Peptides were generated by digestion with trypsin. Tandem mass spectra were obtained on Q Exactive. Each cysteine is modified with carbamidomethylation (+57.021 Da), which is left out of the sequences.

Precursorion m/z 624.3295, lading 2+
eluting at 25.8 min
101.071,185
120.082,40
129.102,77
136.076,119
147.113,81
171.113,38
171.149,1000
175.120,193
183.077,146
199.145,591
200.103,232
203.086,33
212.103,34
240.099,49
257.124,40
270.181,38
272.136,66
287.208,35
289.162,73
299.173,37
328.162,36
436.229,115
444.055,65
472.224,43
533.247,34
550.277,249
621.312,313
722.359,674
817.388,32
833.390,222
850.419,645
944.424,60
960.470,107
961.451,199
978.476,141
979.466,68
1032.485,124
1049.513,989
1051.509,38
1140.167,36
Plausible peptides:
* VVAQQTANFNR	secure
Molecular formula: C53H86N18O17; Calculated mass: 1246.6418 Da; Precursor mass error: +2.1 ppm; Bond coverage: 9 of 10; Measured neutral mass: 1246.644 Da; Order taken from the database: none
Fragment annotation: {"imm(Q)": 101.071, "imm(F)": 120.082, "internal-VA": 171.113, "a2": 171.149, "y1": 175.120, "b2": 199.145, "internal-AQ": 200.103, "internal-QQ": 257.124, "b3": 270.181, "y2-NH3": 272.136, "y2": 289.162, "internal-VAQ": 299.173, "internal-AQQ": 328.162, "y3": 436.229, "y4-NH3": 533.247, "y4": 550.277, "y5": 621.312, "y6": 722.359, "y7-NH3": 833.390, "y7": 850.419, "y8-H2O": 960.470, "y8-NH3": 961.451, "y8": 978.476, "y9-NH3": 1032.485, "y9": 1049.513}